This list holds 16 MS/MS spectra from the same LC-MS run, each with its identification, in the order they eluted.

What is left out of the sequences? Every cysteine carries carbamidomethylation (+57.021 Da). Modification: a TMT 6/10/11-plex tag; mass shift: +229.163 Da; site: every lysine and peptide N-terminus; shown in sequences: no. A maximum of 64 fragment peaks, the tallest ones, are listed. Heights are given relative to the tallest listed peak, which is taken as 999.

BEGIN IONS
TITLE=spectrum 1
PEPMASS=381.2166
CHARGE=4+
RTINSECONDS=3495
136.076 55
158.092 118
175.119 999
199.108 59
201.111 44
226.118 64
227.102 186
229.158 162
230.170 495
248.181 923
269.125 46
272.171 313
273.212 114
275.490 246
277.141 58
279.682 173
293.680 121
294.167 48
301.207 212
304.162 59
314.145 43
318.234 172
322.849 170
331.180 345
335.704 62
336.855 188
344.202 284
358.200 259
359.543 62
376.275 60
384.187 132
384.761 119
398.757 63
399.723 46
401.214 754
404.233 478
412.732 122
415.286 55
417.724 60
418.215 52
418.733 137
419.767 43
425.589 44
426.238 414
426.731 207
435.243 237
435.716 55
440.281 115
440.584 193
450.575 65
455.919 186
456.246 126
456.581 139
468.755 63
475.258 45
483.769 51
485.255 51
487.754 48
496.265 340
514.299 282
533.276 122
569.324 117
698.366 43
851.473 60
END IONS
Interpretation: AREEHRIPER (99%)
Fragment annotation:
y1-NH3+ 158.092
y1+ 175.119
int PE-CO 199.108
y3++ 201.111
int PE 227.102
b2++ 229.158
tag ion 230.170
a1+ 273.212
b3++ 293.680
int HR 294.167
b1+ 301.207
y2+ 304.162
y5++ 335.704
b6+++ 336.855
b4++ 358.200
y3-NH3+ 384.187
y3+ 401.214
y6++ 404.233
b5-H2O++ 417.724
b5-NH3++ 418.215
b5++ 426.731
b2-NH3+ 440.281
y7++ 468.755
b6-NH3++ 496.265
y4+ 514.299
y8++ 533.276
b3-NH3+ 569.324
b4-NH3+ 698.366

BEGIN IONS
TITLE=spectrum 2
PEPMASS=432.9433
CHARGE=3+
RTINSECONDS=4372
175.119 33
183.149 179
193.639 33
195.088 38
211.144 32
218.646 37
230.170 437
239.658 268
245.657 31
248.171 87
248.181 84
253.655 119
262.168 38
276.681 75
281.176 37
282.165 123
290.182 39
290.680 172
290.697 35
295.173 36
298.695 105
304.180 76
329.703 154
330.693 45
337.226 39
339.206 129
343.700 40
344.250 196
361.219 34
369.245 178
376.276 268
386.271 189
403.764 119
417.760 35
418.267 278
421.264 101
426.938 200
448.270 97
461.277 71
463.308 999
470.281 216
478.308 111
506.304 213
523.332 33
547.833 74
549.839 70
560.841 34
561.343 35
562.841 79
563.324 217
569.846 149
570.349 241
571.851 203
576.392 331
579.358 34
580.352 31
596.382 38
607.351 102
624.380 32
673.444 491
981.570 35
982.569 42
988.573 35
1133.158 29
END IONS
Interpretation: RHTPLSK (99%)
Fragment annotation:
int PL-CO 183.149
b1++ 193.639
int PL 211.144
tag ion 230.170
b2-NH3++ 253.655
b2++ 262.168
b3-NH3++ 304.180
y4++ 337.226
b4++ 361.219
y1+ 376.276
b1+ 386.271
b5++ 417.760
parent-H2O+++ 426.938
b6++ 461.277
y2+ 463.308
b2-NH3+ 506.304
b2+ 523.332
y3+ 576.392
a3+ 596.382
b3-NH3+ 607.351
b3+ 624.380
y4+ 673.444

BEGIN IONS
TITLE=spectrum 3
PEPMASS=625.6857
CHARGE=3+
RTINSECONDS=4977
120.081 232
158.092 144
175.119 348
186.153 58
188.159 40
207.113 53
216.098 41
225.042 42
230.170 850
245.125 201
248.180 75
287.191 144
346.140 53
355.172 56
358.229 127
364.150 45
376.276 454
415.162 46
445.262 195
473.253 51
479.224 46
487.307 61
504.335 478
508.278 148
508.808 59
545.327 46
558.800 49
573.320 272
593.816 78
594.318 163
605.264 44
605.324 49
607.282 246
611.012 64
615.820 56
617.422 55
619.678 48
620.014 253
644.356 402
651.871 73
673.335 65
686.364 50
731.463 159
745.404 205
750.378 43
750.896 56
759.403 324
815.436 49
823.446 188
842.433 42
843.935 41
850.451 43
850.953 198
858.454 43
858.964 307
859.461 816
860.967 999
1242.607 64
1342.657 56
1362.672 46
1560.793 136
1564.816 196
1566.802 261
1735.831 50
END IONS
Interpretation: GASQATNRENIQK (99%)
Fragment annotation:
int SQ 216.098
tag ion 230.170
b1+ 287.191
b2+ 358.229
y1+ 376.276
b3+ 445.262
y2-NH3+ 487.307
y2+ 504.335
b8++ 508.278
y6++ 508.808
a4+ 545.327
b4+ 573.320
y3+ 617.422
parent-H2O+++ 619.678
parent-NH3+++ 620.014
b5+ 644.356
y9++ 651.871
b11++ 686.364
y4+ 731.463
b6+ 745.404
y11-NH3++ 750.896

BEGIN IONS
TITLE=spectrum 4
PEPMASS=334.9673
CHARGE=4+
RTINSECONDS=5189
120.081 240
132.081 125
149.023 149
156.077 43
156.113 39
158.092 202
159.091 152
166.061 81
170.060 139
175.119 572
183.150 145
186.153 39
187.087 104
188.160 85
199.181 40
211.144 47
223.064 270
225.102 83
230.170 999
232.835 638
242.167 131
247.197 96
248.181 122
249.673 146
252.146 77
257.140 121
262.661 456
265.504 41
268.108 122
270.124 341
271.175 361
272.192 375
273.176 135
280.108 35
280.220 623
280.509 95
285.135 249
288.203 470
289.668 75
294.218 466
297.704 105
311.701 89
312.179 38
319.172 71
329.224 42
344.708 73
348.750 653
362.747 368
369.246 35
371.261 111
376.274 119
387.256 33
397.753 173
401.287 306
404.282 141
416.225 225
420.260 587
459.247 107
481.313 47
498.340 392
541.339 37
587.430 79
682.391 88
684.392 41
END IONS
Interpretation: KHDPLLR (99%)
Fragment annotation:
y1-NH3+ 158.092
y1+ 175.119
tag ion 230.170
b2+++ 242.167
y4++ 249.673
y2-NH3+ 271.175
b3+++ 280.509
y2+ 288.203
b1++ 294.218
b2++ 362.747
y3+ 401.287
b3++ 420.260
y4-NH3+ 481.313
y4+ 498.340
b1+ 587.430

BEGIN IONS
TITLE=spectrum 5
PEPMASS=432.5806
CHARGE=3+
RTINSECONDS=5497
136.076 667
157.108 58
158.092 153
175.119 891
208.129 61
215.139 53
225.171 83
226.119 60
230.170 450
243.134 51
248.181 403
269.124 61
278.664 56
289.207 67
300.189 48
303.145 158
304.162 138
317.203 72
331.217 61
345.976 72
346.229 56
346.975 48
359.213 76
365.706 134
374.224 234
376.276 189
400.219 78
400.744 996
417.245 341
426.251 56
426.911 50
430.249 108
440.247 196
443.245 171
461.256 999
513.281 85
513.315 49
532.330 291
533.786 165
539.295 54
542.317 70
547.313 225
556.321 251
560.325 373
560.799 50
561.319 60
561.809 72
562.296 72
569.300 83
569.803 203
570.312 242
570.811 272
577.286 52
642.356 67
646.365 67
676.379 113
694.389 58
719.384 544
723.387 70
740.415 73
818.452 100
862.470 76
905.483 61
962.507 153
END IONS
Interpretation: SGSVYRLER (99%)
Fragment annotation:
imm(Y) 136.076
y1-H2O+ 157.108
y1-NH3+ 158.092
y1+ 175.119
int LE-CO 215.139
tag ion 230.170
int LE 243.134
y4-NH3++ 278.664
a1+ 289.207
y2+ 304.162
b1+ 317.203
a2+ 346.229
b2+ 374.224
y3-NH3+ 400.219
y3+ 417.245
b6++ 440.247
b3-H2O+ 443.245
b3+ 461.256
a4+ 532.330
b4-H2O+ 542.317
y4-NH3+ 556.321
b4+ 560.325
int YRLE 562.296
y5-NH3+ 719.384
b5+ 723.387
y6-NH3+ 818.452
b6-NH3+ 862.470
y7-NH3+ 905.483
y8-NH3+ 962.507

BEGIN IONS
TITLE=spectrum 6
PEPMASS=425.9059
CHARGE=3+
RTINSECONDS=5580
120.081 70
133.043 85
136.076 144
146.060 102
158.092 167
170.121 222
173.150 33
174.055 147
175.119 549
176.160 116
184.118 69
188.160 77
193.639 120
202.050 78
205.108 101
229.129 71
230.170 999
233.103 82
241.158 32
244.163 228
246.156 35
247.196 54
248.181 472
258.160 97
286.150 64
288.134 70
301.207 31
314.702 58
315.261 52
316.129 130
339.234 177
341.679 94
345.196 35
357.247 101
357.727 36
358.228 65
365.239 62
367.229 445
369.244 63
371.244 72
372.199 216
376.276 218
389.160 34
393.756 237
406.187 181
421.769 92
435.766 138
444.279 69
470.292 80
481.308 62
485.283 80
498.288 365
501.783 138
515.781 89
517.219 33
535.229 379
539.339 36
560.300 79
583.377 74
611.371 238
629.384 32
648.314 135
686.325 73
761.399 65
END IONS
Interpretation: RELIECAR (99%)
Fragment annotation:
imm(C(cam)) 133.043
y1-NH3+ 158.092
y1+ 175.119
b1++ 193.639
y2-NH3+ 229.129
tag ion 230.170
y2+ 246.156
b2++ 258.160
b3++ 314.702
b4++ 371.244
y6-H2O++ 372.199
y3-NH3+ 389.160
y3+ 406.187
b5++ 435.766
b2-NH3+ 498.288
b6++ 515.781
y4-H2O+ 517.219
y4+ 535.229
b3-NH3+ 611.371
y5+ 648.314
y6+ 761.399

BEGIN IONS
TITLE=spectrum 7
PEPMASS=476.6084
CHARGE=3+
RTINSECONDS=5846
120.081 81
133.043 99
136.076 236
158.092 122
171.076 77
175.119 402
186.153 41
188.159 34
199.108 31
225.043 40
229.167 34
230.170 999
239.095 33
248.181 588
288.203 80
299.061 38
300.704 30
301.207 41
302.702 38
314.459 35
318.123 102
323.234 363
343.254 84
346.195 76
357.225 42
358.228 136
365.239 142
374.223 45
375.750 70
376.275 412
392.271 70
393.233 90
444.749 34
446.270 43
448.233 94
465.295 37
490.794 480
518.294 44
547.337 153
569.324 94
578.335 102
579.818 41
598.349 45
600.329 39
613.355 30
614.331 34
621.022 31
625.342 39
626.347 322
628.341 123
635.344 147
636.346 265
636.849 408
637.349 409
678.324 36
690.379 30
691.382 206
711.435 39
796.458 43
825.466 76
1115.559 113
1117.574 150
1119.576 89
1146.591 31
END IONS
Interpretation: YKTELCR (98%)
Fragment annotation:
imm(C(cam)) 133.043
imm(Y) 136.076
y1-NH3+ 158.092
y1+ 175.119
tag ion 230.170
y2-NH3+ 318.123
a1+ 365.239
b2++ 375.750
b1+ 393.233
y3+ 448.233
b4++ 490.794
y6++ 518.294
b5++ 547.337
y5+ 678.324

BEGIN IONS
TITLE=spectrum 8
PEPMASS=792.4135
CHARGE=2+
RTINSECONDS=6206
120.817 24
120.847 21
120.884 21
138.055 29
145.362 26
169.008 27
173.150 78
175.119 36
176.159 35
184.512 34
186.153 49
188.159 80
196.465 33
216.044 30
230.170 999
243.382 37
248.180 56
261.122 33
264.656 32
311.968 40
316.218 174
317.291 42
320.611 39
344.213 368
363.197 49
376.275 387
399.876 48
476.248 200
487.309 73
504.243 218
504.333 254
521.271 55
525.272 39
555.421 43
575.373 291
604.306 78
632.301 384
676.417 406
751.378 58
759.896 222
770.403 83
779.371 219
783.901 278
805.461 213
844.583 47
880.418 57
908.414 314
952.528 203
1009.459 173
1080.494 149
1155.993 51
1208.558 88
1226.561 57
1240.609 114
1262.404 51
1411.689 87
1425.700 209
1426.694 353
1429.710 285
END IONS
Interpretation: NCQFETAQK (99%)
Fragment annotation:
tag ion 230.170
a1+ 316.218
b1+ 344.213
y1+ 376.275
a2+ 476.248
y2-NH3+ 487.309
b2+ 504.243
y2+ 504.333
y3+ 575.373
a3+ 604.306
b3+ 632.301
y4+ 676.417
a4+ 751.378
b4+ 779.371
parent-NH3++ 783.901
y5+ 805.461
a5+ 880.418
b5+ 908.414
y6+ 952.528
b6+ 1009.459
b7+ 1080.494
b8+ 1208.558
y8+ 1240.609

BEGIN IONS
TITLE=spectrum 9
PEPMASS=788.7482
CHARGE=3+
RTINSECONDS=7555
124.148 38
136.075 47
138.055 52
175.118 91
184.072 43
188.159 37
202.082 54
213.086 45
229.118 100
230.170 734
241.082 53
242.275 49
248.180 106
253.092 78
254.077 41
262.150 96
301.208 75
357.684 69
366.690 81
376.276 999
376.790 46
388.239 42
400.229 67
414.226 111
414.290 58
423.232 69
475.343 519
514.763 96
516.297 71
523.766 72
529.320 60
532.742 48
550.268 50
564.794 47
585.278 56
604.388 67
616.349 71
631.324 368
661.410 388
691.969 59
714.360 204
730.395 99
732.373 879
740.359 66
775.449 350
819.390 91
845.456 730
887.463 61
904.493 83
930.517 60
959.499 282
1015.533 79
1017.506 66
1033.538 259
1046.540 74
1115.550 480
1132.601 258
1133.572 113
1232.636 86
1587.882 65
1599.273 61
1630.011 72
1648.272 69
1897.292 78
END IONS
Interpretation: ASQDTINSSVVEENGEVK (99%)
Fragment annotation:
int NS-H2O 184.072
int NS 202.082
int VE 229.118
tag ion 230.170
b1+ 301.208
y1+ 376.276
b2+ 388.239
y2+ 475.343
b3+ 516.297
y3+ 604.388
b4+ 631.324
y4+ 661.410
b5-H2O+ 714.360
b5+ 732.373
y5+ 775.449
b6+ 845.456
y6-NH3+ 887.463
y6+ 904.493
b7+ 959.499
y7-H2O+ 1015.533
y7+ 1033.538
b8+ 1046.540
b9-H2O+ 1115.550
y8+ 1132.601
b9+ 1133.572
b10+ 1232.636

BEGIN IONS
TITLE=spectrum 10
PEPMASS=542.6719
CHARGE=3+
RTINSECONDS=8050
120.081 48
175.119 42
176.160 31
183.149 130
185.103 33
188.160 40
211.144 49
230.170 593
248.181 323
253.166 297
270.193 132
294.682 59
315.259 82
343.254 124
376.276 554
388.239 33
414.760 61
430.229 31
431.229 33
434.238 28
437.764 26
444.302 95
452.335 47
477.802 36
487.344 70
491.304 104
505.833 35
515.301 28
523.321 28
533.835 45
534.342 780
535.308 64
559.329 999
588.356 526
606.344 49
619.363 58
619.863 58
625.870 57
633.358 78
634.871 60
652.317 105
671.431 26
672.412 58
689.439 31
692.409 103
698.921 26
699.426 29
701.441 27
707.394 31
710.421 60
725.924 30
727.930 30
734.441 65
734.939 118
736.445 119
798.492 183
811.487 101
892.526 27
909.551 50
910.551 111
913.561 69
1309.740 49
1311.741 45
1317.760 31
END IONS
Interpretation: LTDIRPIPDK (99%)
Fragment annotation:
int PI-CO 183.149
int PI 211.144
tag ion 230.170
int IR 270.193
y3++ 294.682
a1+ 315.259
b1+ 343.254
y1+ 376.276
b5++ 414.760
b2+ 444.302
y6++ 477.802
y2+ 491.304
y7++ 534.342
b3+ 559.329
y3+ 588.356
b9++ 625.870
b4+ 672.412
y4+ 701.441
y5+ 798.492
b5-NH3+ 811.487

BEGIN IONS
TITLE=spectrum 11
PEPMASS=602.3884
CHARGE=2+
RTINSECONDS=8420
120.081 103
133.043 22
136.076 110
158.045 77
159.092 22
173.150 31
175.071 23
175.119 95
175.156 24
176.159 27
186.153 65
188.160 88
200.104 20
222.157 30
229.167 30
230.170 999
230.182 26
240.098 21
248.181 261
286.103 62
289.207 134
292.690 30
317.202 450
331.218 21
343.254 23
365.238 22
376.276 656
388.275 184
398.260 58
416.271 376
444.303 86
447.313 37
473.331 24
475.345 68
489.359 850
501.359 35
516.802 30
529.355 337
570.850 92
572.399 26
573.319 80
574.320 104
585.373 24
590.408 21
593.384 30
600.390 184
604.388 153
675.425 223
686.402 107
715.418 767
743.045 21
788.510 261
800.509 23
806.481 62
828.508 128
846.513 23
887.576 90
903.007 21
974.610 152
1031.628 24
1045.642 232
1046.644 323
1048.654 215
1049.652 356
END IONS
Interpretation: SVLADIK (99%)
Fragment annotation:
tag ion 230.170
a1+ 289.207
b1+ 317.202
y1+ 376.276
a2+ 388.275
b2-H2O+ 398.260
b2+ 416.271
y2+ 489.359
a3+ 501.359
b3+ 529.355
a4+ 572.399
parent-H2O++ 593.384
b4+ 600.390
y3+ 604.388
y4+ 675.425
b5+ 715.418
y5+ 788.510
a6+ 800.509
b6+ 828.508
y6+ 887.576

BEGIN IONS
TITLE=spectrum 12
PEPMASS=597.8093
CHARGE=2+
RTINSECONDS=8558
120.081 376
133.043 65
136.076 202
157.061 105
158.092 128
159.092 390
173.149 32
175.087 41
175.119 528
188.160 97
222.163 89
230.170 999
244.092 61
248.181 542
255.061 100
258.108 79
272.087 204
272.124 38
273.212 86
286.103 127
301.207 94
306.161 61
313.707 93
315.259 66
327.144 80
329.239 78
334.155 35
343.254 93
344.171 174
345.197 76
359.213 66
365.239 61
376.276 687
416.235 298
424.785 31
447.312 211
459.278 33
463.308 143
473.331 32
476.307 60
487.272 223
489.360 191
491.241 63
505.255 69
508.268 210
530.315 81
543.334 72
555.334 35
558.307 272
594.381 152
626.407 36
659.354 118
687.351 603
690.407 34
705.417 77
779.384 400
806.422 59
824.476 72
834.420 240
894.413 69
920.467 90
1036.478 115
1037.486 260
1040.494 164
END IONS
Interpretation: ADAAEFWR (99%)
Fragment annotation:
imm(F) 120.081
y1-NH3+ 158.092
imm(W) 159.092
y1+ 175.119
tag ion 230.170
int DAA 258.108
int AAE 272.124
a1+ 273.212
b1+ 301.207
int FW-CO 306.161
int FW 334.155
y2-NH3+ 344.171
b2+ 416.235
a3+ 459.278
b3+ 487.272
y3-NH3+ 491.241
y3+ 508.268
a4+ 530.315
b4+ 558.307
a5+ 659.354
b5+ 687.351
y6+ 779.384
a6+ 806.422
b6+ 834.420
y7+ 894.413

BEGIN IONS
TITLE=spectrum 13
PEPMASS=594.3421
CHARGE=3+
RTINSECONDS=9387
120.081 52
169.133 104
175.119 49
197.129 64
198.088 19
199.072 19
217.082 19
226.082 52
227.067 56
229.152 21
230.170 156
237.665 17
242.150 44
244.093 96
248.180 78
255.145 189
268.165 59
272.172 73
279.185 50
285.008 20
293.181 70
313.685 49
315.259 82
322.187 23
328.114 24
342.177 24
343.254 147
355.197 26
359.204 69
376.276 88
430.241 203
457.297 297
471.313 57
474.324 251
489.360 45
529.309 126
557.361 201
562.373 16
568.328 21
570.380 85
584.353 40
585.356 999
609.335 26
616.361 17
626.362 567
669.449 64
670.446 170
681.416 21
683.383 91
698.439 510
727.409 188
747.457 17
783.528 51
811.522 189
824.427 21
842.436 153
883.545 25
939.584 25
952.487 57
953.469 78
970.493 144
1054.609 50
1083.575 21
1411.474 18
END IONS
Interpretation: INQLLQDTPVASPR (99%)
Fragment annotation:
int PV-CO 169.133
y1+ 175.119
int PV 197.129
int DT-H2O 199.072
int DT 217.082
tag ion 230.170
int QL 242.150
int QD 244.093
y2-NH3+ 255.145
int PVA 268.165
y2+ 272.172
y6++ 313.685
a1+ 315.259
y3-NH3+ 342.177
b1+ 343.254
int PVAS 355.197
y3+ 359.204
y4+ 430.241
b2+ 457.297
y5+ 529.309
a3+ 557.361
b3-NH3+ 568.328
b3+ 585.356
y6-NH3+ 609.335
y6+ 626.362
a4+ 670.446
b4-NH3+ 681.416
b4+ 698.439
y7+ 727.409
a5+ 783.528
b5+ 811.522
y8-H2O+ 824.427
y8+ 842.436
b6+ 939.584
y9-H2O+ 952.487
y9-NH3+ 953.469
y9+ 970.493
b7+ 1054.609
y10+ 1083.575

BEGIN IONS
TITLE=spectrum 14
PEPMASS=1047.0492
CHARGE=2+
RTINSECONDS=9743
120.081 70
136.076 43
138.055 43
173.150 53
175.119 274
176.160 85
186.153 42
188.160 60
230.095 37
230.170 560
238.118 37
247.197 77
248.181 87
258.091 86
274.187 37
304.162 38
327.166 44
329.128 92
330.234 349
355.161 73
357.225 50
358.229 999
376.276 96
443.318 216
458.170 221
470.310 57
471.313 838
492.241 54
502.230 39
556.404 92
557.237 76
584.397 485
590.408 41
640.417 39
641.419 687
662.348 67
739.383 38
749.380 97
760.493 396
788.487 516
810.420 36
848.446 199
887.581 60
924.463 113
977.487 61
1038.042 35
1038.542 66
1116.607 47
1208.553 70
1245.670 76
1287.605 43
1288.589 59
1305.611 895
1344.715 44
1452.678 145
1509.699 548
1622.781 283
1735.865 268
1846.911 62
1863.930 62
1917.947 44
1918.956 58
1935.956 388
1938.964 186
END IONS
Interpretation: QLLGFPCAEVSGLSTER (99%)
Fragment annotation:
imm(F) 120.081
y1+ 175.119
int PC-CO 230.095
tag ion 230.170
int PC 258.091
y2+ 304.162
int PCA 329.128
a1+ 330.234
b1+ 358.229
a2+ 443.318
int PCAE 458.170
b2+ 471.313
y4+ 492.241
a3+ 556.404
int PCAEV 557.237
b3+ 584.397
b4+ 641.419
y6+ 662.348
y7+ 749.380
a5+ 760.493
b5+ 788.487
y8+ 848.446
y9+ 977.487
parent-H2O++ 1038.042
parent-NH3++ 1038.542
b8+ 1116.607
y11+ 1208.553
y12-H2O+ 1287.605
y12-NH3+ 1288.589
y12+ 1305.611
b10+ 1344.715
y13+ 1452.678
y14+ 1509.699
y15+ 1622.781
y16+ 1735.865

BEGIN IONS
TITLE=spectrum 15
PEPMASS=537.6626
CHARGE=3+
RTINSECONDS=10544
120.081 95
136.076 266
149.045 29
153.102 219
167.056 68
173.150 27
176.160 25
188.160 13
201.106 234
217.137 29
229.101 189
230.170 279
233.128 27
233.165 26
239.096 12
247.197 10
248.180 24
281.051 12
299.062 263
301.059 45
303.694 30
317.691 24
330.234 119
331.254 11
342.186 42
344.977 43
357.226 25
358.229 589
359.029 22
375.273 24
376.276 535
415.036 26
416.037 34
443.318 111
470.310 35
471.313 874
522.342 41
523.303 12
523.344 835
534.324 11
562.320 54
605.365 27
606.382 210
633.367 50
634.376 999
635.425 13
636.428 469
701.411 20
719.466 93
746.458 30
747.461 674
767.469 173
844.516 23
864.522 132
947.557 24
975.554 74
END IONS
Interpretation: QLYLPMLFK (99%)
Fragment annotation:
imm(F) 120.081
imm(Y) 136.076
int PM-CO 201.106
int PM 229.101
tag ion 230.170
a1+ 330.234
int LPM 342.186
b1+ 358.229
y1+ 376.276
a2+ 443.318
b2+ 471.313
y2+ 523.344
y7-NH3++ 562.320
a3+ 606.382
b3+ 634.376
y3+ 636.428
a4+ 719.466
b4+ 747.461
y4+ 767.469
b5+ 844.516
y5+ 864.522
a6+ 947.557
b6+ 975.554

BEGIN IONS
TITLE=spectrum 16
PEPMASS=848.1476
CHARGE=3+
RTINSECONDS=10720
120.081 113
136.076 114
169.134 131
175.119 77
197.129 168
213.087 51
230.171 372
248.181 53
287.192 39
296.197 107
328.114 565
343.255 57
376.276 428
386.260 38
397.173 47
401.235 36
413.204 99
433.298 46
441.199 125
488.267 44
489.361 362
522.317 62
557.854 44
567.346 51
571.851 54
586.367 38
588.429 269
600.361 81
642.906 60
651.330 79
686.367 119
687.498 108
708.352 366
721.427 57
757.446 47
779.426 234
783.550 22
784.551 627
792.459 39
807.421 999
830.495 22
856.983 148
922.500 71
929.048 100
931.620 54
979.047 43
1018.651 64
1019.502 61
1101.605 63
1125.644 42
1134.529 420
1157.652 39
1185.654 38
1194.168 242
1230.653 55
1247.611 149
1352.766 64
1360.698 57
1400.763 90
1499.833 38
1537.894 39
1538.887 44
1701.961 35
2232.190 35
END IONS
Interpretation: GVNADKVGIEAAEMLLANLR (90%)
Fragment annotation:
y1+ 175.119
tag ion 230.171
b1+ 287.192
b2+ 386.260
b6++ 522.317
b7++ 571.851
y5+ 586.367
b8++ 600.361
b5+ 686.367
b10++ 721.427
b12++ 792.459
y7+ 830.495
b13++ 856.983
b14++ 922.500
y15++ 929.048
b15++ 979.047
y10+ 1101.605
y11+ 1230.653
y13+ 1400.763
y14+ 1499.833

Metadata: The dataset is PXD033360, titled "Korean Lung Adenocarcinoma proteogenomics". In terms of species, the sample is from Homo sapiens. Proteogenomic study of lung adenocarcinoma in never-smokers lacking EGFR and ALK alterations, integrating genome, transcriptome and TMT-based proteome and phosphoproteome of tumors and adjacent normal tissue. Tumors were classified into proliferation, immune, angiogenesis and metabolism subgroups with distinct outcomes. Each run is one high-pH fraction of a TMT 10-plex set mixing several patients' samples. Conditions of this sample: material: lung tissue; clinical group: never-smoker lung adenocarcinoma without EGFR or ALK alteration; extract: tryptic peptides, high-pH reversed-phase fraction, global proteome; fraction: 11. Proteins were cut into peptides with trypsin. Mass spectrometer: Q Exactive. Fragmentation method: HCD.